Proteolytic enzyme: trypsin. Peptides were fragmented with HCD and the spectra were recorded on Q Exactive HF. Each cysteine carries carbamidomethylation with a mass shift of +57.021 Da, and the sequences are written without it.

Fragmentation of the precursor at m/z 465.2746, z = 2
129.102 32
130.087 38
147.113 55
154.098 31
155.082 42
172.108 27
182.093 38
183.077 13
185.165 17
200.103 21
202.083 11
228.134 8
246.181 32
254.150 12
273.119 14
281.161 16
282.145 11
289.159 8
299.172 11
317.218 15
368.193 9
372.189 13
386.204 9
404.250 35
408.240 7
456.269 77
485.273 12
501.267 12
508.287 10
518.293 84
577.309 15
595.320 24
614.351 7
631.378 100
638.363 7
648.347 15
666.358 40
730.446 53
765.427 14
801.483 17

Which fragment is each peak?
147.113 y1 +K
246.181 y2 +V
317.218 y3 +A
404.250 y4 +S
518.293 y5 +N
631.378 y6 +L
730.446 y7 +V
801.483 y8 +A
200.103 b2 +QA
299.172 b3 +V
129.102 y1-H2O
130.087 y1-NH3
501.267 y5-NH3
614.351 y6-NH3
182.093 b2-H2O
183.077 b2-NH3
281.161 b3-H2O
282.145 b3-NH3
508.287 b5-H2O
595.320 b6-H2O
666.358 b7-H2O
765.427 b8-H2O
172.108 a2
456.269 p-H2O(2+)
202.083 int NS
228.134 int LN
273.119 int NSA
372.189 int NSAV
386.204 int LNSA

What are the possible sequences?
QAVLNSAVK (prob. 0.99)

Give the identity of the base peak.
The identity of the m/z 631.378 peak is y6: the last 6 residues (LNSAVK), charge 1+.

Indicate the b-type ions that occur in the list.
b2 and b3.